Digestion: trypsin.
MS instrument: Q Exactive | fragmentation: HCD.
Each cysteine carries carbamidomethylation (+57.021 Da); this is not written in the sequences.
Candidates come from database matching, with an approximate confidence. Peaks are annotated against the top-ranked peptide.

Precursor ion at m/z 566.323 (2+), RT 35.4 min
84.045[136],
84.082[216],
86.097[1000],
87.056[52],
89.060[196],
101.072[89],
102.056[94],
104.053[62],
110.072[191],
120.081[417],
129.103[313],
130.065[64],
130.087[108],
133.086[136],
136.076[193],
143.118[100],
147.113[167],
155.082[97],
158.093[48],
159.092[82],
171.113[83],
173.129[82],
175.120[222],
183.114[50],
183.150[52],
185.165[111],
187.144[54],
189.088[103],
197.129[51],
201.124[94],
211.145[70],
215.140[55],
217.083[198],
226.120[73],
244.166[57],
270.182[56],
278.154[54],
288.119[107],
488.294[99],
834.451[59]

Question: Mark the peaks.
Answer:
y1: 147.11
y2: 278.15
y4: 488.29
y8: 834.45
b2: 201.12
y1-H2O: 129.10
y1-NH3: 130.09
b2-H2O: 183.11
a2: 173.13
a3: 270.18
int PG: 155.08
int PL-CO: 183.15
int PL: 211.15
int PGA: 226.12
K-NH3 immonium: 84.08
L/I immonium: 86.10
M immonium: 104.05
F immonium: 120.08

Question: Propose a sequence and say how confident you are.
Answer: ISPGAFAPLMK 0.99